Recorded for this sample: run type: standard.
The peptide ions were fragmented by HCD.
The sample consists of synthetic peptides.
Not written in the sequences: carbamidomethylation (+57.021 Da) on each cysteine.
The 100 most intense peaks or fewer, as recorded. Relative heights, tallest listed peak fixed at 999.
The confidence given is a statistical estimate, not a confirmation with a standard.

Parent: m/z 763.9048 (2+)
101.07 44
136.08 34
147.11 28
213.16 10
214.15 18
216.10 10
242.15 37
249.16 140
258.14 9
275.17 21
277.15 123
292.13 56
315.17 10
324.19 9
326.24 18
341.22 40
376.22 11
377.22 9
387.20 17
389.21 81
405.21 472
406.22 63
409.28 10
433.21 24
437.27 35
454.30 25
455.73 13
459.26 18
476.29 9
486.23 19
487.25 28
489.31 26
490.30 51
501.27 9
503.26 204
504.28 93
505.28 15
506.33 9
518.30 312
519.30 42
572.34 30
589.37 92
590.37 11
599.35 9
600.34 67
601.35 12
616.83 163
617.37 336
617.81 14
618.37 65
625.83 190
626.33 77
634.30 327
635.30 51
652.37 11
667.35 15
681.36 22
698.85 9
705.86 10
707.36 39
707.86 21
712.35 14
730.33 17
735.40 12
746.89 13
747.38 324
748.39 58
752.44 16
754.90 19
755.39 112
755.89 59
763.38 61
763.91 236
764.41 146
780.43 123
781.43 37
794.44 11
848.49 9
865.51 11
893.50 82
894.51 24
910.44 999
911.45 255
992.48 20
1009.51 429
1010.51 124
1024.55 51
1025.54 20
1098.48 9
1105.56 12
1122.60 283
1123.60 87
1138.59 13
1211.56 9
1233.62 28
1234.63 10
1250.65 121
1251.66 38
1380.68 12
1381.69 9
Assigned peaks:
147.11 → y1 +K
275.17 → y2 +Q
389.21 → y3 +N
503.26 → y4 +N
634.30 → y5 +M
747.38 → y6 +L
910.44 → y7 +Y
455.73 → y7^2
1009.51 → y8 +V
1122.60 → y9 +L
1250.65 → y10 +Q
625.83 → y10^2
707.36 → y11^2 +Y
277.15 → b2 +LY
405.21 → b3 +Q
518.30 → b4 +L
617.37 → b5 +V
780.43 → b6 +Y
893.50 → b7 +L
1024.55 → b8 +M
1138.59 → b9 +N
258.14 → y2-NH3
486.23 → y4-NH3
992.48 → y8-NH3
1105.56 → y9-NH3
1233.62 → y10-NH3
698.85 → y11-NH3^2
387.20 → b3-H2O
501.27 → b4-NH3
599.35 → b5-H2O
600.34 → b5-NH3
249.16 → a2
377.22 → a3
490.30 → a4
589.37 → a5
865.51 → a7
754.90 → precursor-H2O^2
755.39 → precursor-NH3^2
763.91 → precursor^2
213.16 → int LV
214.15 → int QL-CO
242.15 → int QL
292.13 → int YQ
341.22 → int QLV
376.22 → int LVY
489.31 → int LVYL
504.28 → int YQLV
101.07 → imm(Q)
136.08 → imm(Y)
406.22 → b3 13C
505.28 → int YQLV 13C
519.30 → b4 13C
590.37 → a5 13C
601.35 → b5-NH3 13C
618.37 → b5 13C
626.33 → y10^2 13C
635.30 → y5 13C
707.86 → y11^2 13C
748.39 → y6 13C
755.89 → precursor-NH3^2 13C
764.41 → precursor^2 13C
781.43 → b6 13C
894.51 → b7 13C
911.45 → y7 13C
1010.51 → y8 13C
1123.60 → y9 13C
1234.63 → y10-NH3 13C
1251.66 → y10 13C
Suggested sequence: LYQLVYLMNNQK
Reliability: 99%
Other possibilities: none
Mods: none; Calculated monoisotopic mass: 1525.7963 Da; Bonds covered: 11 of 11